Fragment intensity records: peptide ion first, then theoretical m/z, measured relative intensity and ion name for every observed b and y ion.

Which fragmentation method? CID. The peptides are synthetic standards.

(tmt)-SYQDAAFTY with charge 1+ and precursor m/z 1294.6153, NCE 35
480.266;5 <b(2)>
608.324;12 <b(3)>
723.351;100 <b(4)>
794.388;48 <b(5)>
865.425;87 <b(6)>
1012.494;92 <b(7)>
1113.541;49 <b(8)>

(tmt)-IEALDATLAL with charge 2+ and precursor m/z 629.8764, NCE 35
472.297;100 <b(2)>
943.530;100 <b(7)>
1056.614;67 <b(8)>

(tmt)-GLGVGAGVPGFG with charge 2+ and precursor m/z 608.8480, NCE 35
223.108;3 <y(2)>
280.129;1 <y(3)>
377.182;81 <y(4)>
400.276;1 <b(2)>
457.297;3 <b(3)>
533.272;1 <y(6)>
556.366;3 <b(4)>
684.424;1 <b(6)>
840.514;100 <b(8)>
930.504;3 <y(11)>
994.588;1 <b(10)>

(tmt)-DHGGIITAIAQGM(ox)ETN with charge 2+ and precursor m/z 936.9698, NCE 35
345.197;4 <b(1)>
482.256;6 <b(2)>
497.780;5 <b(8)²⁺>
510.186;2 <y(4)>
539.278;2 <b(3)>
554.322;6 <b(9)²⁺>
567.208;7 <y(5)>
589.840;5 <b(10)²⁺>
596.299;4 <b(4)>
653.869;9 <b(11)²⁺>
682.380;14 <b(12)²⁺>
695.266;12 <y(6)>
709.383;19 <b(5)>
755.898;15 <b(13)²⁺>
764.875;1 <y(15)²⁺>
766.304;36 <y(7)>
820.419;35 <b(14)²⁺>
822.467;40 <b(6)>
870.943;42 <b(15)²⁺>
879.388;16 <y(8)>
923.515;5 <b(7)>
950.425;4 <y(9)>
994.552;29 <b(8)>
1051.472;10 <y(10)>
1107.636;100 <b(9)>
1164.557;4 <y(11)>
1178.673;45 <b(10)>
1306.732;40 <b(11)>
1363.753;6 <b(12)>
1391.683;2 <y(14)>
1510.789;2 <b(13)>
1528.742;2 <y(15)>

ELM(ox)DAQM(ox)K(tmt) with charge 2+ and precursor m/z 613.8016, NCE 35
376.276;73 <y(1)>
390.169;5 <b(3)>
419.221;4 <y(5)²⁺>
492.738;62 <y(6)²⁺>
505.196;12 <b(4)>
523.311;100 <y(2)>
549.280;12 <y(7)²⁺>
576.233;30 <b(5)>
651.370;93 <y(3)>
704.292;12 <b(6)>
722.407;21 <y(4)>
837.434;35 <y(5)>
851.327;14 <b(7)>
984.469;2 <y(6)>

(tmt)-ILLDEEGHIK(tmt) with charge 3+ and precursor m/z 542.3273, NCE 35
188.642;1 <y(1)²⁺>
245.184;1 <y(2)²⁺>
313.713;21 <y(3)²⁺>
343.254;11 <b(1)>
376.276;99 <y(1)>
456.338;9 <b(2)>
489.360;100 <y(2)>
528.780;10 <y(7)²⁺>
568.811;54 <b(8)²⁺>
569.422;54 <b(3)>
585.322;2 <y(8)²⁺>
625.353;26 <b(9)²⁺>
626.419;12 <y(3)>
641.864;17 <y(9)²⁺>
683.440;13 <y(4)>
684.449;55 <b(4)>
812.483;3 <y(5)>
813.492;24 <b(5)>
941.525;1 <y(6)>
942.535;21 <b(6)>
999.556;40 <b(7)>
1136.615;1 <b(8)>

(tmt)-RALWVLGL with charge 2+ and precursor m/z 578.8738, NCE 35
189.123;2 <y(2)>
302.207;3 <y(3)>
378.740;11 <b(4)²⁺>
386.271;4 <b(1)>
428.274;30 <b(5)²⁺>
457.308;22 <b(2)>
484.816;60 <b(6)²⁺>
513.327;100 <b(7)²⁺>
587.355;1 <y(5)>
700.439;4 <y(6)>
756.472;7 <b(4)>
771.476;2 <y(7)>
855.540;19 <b(5)>
968.624;7 <b(6)>
1025.646;3 <b(7)>

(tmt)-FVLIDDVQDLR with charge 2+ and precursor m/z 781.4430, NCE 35
288.203;67 <y(2)>
377.239;27 <b(1)>
403.230;4 <y(3)>
430.709;5 <y(7)²⁺>
476.307;29 <b(2)>
531.289;10 <y(4)>
543.793;9 <y(9)²⁺>
589.391;27 <b(3)>
593.327;1 <y(10)²⁺>
630.357;100 <y(5)>
702.475;23 <b(4)>
745.384;52 <y(6)>
817.502;40 <b(5)>
860.411;15 <y(7)>
932.529;54 <b(6)>
973.495;13 <y(8)>
1031.597;7 <b(7)>
1086.579;15 <y(9)>
1159.656;2 <b(8)>
1185.647;7 <y(10)>
1274.683;32 <b(9)>
1387.767;2 <b(10)>

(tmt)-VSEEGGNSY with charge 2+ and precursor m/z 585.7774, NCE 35
182.081;25 <y(1)>
269.113;44 <y(2)>
329.239;19 <b(1)>
383.156;6 <y(3)>
416.271;6 <b(2)>
440.178;6 <y(4)>
497.199;37 <y(5)>
545.313;44 <b(3)>
626.242;12 <y(6)>
674.356;56 <b(4)>
731.377;19 <b(5)>
755.284;6 <y(7)>
788.399;31 <b(6)>
842.316;12 <y(8)>
902.442;100 <b(7)>
989.474;75 <b(8)>

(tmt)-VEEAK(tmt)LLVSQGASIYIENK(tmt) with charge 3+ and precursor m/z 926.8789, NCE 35
329.239;4 <b(1)>
376.276;13 <y(1)>
458.281;8 <b(2)>
490.319;21 <y(2)>
504.800;2 <y(6)²⁺>
508.313;16 <b(5)²⁺>
564.855;26 <b(6)²⁺>
583.835;2 <y(8)²⁺>
587.324;12 <b(3)>
619.361;32 <y(3)>
621.397;70 <b(7)²⁺>
658.361;6 <b(4)>
670.931;87 <b(8)²⁺>
676.375;3 <y(10)²⁺>
714.447;25 <b(9)²⁺>
719.891;2 <y(11)²⁺>
732.445;32 <y(4)>
769.425;27 <y(12)²⁺>
778.477;22 <b(10)²⁺>
806.987;36 <b(11)²⁺>
825.967;6 <y(13)²⁺>
842.506;83 <b(12)²⁺>
882.509;10 <y(14)²⁺>
886.022;80 <b(13)²⁺>
895.509;100 <y(5)>
942.564;17 <b(14)²⁺>
1008.593;22 <y(6)>
1015.619;10 <b(5)>
1024.096;57 <b(15)²⁺>
1061.138;4 <y(15)²⁺>
1080.638;24 <b(16)²⁺>
1095.625;36 <y(7)>
1096.656;26 <y(16)²⁺>
1128.703;6 <b(6)>
1145.159;9 <b(17)²⁺>
1161.178;12 <y(17)²⁺>
1166.662;12 <y(8)>
1202.180;15 <b(18)²⁺>
1223.683;27 <y(9)>
1225.699;19 <y(18)²⁺>
1241.787;8 <b(7)>
1340.855;11 <b(8)>
1351.742;5 <y(10)>
1427.887;4 <b(9)>
1438.774;22 <y(11)>
1537.842;10 <y(12)>
1555.946;2 <b(10)>
1650.926;3 <y(13)>
1684.005;2 <b(12)>
1764.010;1 <y(14)>

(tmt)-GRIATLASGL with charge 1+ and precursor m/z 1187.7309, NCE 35
443.293;22 <b(2)>
556.377;7 <b(3)>
627.414;8 <b(4)>
632.361;2 <y(7)>
728.462;9 <b(5)>
745.445;1 <y(8)>
841.546;26 <b(6)>
901.547;18 <y(9)>
912.583;29 <b(7)>
999.615;23 <b(8)>
1056.636;100 <b(9)>

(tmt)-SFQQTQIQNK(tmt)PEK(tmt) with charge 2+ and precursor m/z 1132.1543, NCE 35
376.276;30 <y(1)>
464.271;10 <b(2)>
505.318;4 <y(2)>
592.329;18 <b(3)>
601.369;8 <y(6)²⁺>
602.371;100 <y(3)>
657.911;6 <y(7)²⁺>
720.388;33 <b(4)>
721.940;11 <y(8)²⁺>
772.464;10 <y(9)²⁺>
821.435;17 <b(5)>
831.472;23 <b(10)²⁺>
836.493;8 <y(10)²⁺>
900.523;6 <y(11)²⁺>
944.520;36 <b(12)²⁺>
949.494;73 <b(6)>
959.629;53 <y(4)>
974.057;21 <y(12)²⁺>
1062.578;60 <b(7)>
1073.672;40 <y(5)>
1190.637;26 <b(8)>
1201.730;60 <y(6)>
1304.680;28 <b(9)>
1314.815;37 <y(7)>
1442.873;24 <y(8)>
1543.921;27 <y(9)>
1661.938;86 <b(10)>
1671.979;10 <y(10)>
1800.038;6 <y(11)>
1888.033;18 <b(12)>
1947.106;5 <y(12)>

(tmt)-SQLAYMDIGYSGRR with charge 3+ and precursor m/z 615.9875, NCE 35
175.119;2 <y(1)>
317.202;2 <b(1)>
319.672;4 <y(5)²⁺>
331.220;2 <y(2)>
348.183;7 <y(6)²⁺>
388.242;3 <y(3)>
404.725;100 <y(7)²⁺>
445.261;7 <b(2)>
462.238;4 <y(8)²⁺>
475.274;5 <y(4)>
527.759;8 <y(9)²⁺>
558.345;20 <b(3)>
609.290;14 <y(10)²⁺>
629.382;22 <b(4)>
638.337;4 <y(5)>
644.809;5 <y(11)²⁺>
695.358;16 <y(6)>
701.351;5 <y(12)²⁺>
765.380;4 <y(13)²⁺>
792.445;23 <b(5)>
808.442;16 <y(7)>
836.422;35 <b(13)²⁺>
923.486;7 <b(6)>
1038.513;46 <b(7)>
1151.597;1 <b(8)>
1208.618;2 <b(9)>